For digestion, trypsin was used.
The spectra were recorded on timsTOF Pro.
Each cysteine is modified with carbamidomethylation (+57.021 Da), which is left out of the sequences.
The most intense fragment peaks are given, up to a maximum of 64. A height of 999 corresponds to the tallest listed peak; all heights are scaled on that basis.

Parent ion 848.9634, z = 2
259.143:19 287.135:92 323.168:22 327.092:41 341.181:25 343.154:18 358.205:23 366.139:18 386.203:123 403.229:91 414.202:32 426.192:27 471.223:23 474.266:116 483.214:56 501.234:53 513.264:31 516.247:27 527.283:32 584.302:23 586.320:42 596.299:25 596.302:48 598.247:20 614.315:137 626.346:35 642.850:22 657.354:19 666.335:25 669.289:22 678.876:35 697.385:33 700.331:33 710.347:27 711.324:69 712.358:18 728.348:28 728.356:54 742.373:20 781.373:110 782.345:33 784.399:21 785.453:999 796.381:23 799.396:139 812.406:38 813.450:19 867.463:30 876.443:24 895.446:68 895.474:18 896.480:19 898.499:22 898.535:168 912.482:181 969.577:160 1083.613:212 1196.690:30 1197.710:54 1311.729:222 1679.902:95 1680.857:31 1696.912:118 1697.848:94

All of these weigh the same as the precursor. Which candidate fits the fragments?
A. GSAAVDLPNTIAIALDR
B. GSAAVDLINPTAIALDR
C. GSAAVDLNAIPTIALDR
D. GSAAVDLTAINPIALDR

Chosen: C (GSAAVDLNAIPTIALDR). For the b and y ions, the match counts are 9 for A, 9 for B, 15 for C and 9 for D.

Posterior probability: 0.99
Fragment ions:
y3 403.229
y4 474.266
y7 785.453
y8 898.535
y9 969.577
y10 1083.613
y11 1196.690
y12 1311.729
b4 287.135
b5 386.203
b6 501.234
b7 614.315
b8 728.356
b9 799.396
b10 912.482
y13-NH3++ 697.385
b6-H2O 483.214
b7-H2O 596.302
b8-H2O 710.347
b8-NH3 711.324
b10-NH3 895.446
a7 586.320
precursor 1696.912